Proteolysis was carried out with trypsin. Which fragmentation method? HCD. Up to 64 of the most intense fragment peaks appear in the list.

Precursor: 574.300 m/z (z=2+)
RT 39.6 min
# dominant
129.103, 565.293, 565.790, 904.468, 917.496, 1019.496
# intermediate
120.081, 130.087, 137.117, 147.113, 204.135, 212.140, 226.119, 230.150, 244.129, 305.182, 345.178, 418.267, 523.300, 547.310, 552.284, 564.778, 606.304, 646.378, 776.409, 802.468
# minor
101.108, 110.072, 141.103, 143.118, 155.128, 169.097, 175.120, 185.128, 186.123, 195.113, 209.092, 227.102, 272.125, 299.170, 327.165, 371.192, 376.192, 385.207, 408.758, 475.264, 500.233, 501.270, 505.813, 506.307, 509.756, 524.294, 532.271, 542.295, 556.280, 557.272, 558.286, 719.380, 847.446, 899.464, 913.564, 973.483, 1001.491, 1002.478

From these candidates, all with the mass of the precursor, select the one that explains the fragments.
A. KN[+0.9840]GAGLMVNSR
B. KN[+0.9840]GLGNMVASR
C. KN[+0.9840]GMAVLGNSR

Option A. How many b and y ions does each candidate match? 11 for A, 6 for B and 7 for C.

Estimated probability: 99%
Assigned peaks: y(10) (1019.496) | y(9) (904.468) | precursor-NH3++ (565.790) | precursor-H2O++ (565.293) | b(2) (244.129) | y(7) (776.409) | b(2)-H2O (226.119) | y(5) (606.304) | y(10)-NH3 (1002.478) | y(1) (175.120) | y(4) (475.264) | y(10)-H2O (1001.491) | a(1) (101.108) | y(8) (847.446) | b(10) (973.483) | b(2)-NH3 (227.102) | b(6) (542.295) | int. GAGL (299.170) | y(3) (376.192)